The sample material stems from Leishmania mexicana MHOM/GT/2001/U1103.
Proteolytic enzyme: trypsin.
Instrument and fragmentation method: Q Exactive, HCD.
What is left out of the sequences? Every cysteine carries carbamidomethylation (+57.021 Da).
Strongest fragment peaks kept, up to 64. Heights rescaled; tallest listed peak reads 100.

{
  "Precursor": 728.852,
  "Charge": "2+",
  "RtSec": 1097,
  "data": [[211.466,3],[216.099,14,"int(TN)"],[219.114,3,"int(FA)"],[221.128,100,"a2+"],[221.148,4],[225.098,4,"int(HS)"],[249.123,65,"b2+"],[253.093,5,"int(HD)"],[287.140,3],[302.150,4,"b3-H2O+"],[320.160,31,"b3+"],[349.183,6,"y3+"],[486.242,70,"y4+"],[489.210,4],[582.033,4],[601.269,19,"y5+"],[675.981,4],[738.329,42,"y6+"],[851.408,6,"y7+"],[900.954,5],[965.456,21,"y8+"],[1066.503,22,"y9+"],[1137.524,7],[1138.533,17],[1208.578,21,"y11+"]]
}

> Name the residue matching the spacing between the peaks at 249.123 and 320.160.
Measured gap 71.037 versus residue mass 71.037: a match to alanine (A).

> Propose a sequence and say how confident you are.
TFAATNIHDHSSR
ID confidence: very strong

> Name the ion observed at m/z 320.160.
The m/z 320.160 peak is b3+, meaning the first 3 residues (TFA), charge 1+.

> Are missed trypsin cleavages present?
None were missed.

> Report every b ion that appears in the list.
b2 and b3.

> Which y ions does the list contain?
y3, y4, y5, y6, y7, y8, y9 and y11.